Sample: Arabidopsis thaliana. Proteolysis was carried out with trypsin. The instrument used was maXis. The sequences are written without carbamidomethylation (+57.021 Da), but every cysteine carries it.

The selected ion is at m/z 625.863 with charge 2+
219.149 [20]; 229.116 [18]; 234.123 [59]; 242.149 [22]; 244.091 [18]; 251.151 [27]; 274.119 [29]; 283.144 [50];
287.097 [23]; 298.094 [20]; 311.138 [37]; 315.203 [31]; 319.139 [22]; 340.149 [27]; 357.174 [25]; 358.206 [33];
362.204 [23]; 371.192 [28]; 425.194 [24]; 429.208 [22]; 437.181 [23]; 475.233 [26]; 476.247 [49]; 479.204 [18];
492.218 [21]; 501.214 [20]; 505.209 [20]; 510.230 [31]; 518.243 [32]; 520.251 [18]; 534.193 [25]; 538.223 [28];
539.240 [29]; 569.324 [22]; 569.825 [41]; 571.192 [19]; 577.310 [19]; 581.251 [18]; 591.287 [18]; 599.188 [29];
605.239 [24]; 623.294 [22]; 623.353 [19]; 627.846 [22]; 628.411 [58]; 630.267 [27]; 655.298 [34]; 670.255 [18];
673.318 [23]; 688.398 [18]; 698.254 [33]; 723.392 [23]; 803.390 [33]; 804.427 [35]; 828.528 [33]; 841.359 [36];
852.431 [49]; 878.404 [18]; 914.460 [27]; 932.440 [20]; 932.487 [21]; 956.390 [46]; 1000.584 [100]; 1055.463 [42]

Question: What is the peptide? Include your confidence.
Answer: IHGDSLLQIVR (prob. 0.98)

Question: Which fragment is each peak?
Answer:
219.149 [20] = unassigned; 229.116 [18] = unassigned; 234.123 [59] = unassigned; 242.149 [22] = unassigned; 244.091 [18] = unassigned; 251.151 [27] = b(2); 274.119 [29] = unassigned; 283.144 [50] = unassigned;
287.097 [23] = unassigned; 298.094 [20] = unassigned; 311.138 [37] = unassigned; 315.203 [31] = unassigned; 319.139 [22] = unassigned; 340.149 [27] = unassigned; 357.174 [25] = unassigned; 358.206 [33] = unassigned;
362.204 [23] = unassigned; 371.192 [28] = unassigned; 425.194 [24] = unassigned; 429.208 [22] = unassigned; 437.181 [23] = unassigned; 475.233 [26] = unassigned; 476.247 [49] = unassigned; 479.204 [18] = unassigned;
492.218 [21] = b(5)-H2O; 501.214 [20] = unassigned; 505.209 [20] = unassigned; 510.230 [31] = b(5); 518.243 [32] = unassigned; 520.251 [18] = unassigned; 534.193 [25] = unassigned; 538.223 [28] = unassigned;
539.240 [29] = unassigned; 569.324 [22] = y(10)(2+); 569.825 [41] = unassigned; 571.192 [19] = unassigned; 577.310 [19] = unassigned; 581.251 [18] = unassigned; 591.287 [18] = unassigned; 599.188 [29] = unassigned;
605.239 [24] = unassigned; 623.294 [22] = unassigned; 623.353 [19] = unassigned; 627.846 [22] = unassigned; 628.411 [58] = y(5); 630.267 [27] = unassigned; 655.298 [34] = unassigned; 670.255 [18] = unassigned;
673.318 [23] = unassigned; 688.398 [18] = unassigned; 698.254 [33] = unassigned; 723.392 [23] = unassigned; 803.390 [33] = unassigned; 804.427 [35] = unassigned; 828.528 [33] = y(7); 841.359 [36] = unassigned;
852.431 [49] = unassigned; 878.404 [18] = unassigned; 914.460 [27] = unassigned; 932.440 [20] = unassigned; 932.487 [21] = unassigned; 956.390 [46] = unassigned; 1000.584 [100] = y(9); 1055.463 [42] = unassigned

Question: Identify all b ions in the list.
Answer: b2 and b5.